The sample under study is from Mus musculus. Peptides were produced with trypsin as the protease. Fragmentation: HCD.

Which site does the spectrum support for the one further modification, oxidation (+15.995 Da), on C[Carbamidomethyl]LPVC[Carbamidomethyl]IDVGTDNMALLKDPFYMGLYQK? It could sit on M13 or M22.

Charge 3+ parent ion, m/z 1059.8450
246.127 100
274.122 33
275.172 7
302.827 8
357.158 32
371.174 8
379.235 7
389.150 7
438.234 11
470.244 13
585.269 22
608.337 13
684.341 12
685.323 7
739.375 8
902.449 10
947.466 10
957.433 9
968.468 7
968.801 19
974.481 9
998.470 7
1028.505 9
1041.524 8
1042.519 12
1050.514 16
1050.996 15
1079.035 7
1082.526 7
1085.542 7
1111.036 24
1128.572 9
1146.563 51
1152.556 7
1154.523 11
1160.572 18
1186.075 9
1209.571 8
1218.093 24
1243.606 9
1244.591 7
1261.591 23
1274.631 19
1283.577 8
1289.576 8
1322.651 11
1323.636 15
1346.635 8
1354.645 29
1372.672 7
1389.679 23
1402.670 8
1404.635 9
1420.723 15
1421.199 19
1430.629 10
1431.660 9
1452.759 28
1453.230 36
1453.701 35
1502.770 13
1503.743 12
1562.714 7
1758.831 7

The location is M13: C[Carbamidomethyl]LPVC[Carbamidomethyl]IDVGTDNM[Oxidation]ALLKDPFYMGLYQK. A modification at M13 accounts for y9 at 1146.563, y10 at 1261.591 and y11 at 1389.679, whereas one at M22 does not.

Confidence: firm
Explained peaks: a2 = 246.127; y9 = 1146.563; b2 = 274.122; internal PVC[Carbamidomethyl] = 357.158; y23²⁺ = 1354.645; y21²⁺ = 1218.093; y19²⁺ = 1111.036; y11 = 1389.679; y10 = 1261.591; internal PVC[Carbamidomethyl]ID = 585.269; y25³⁺ = 968.801; y22²⁺ = 1274.631; y20²⁺ = 1160.572; y5 = 608.337; y12 = 1502.770; b4 = 470.244; internal PVC[Carbamidomethyl]IDV = 684.341; y3 = 438.234; y7 = 902.449; y20-CH4SO²⁺ = 1128.572; y16²⁺ = 974.481; b3 = 371.174; y6 = 739.375; y21-NH3²⁺ = 1209.571; y11-NH3 = 1372.672; internal C[Carbamidomethyl]ID = 389.150; y19-CH4SO²⁺ = 1079.035; y18²⁺ = 1082.526; y2 = 275.172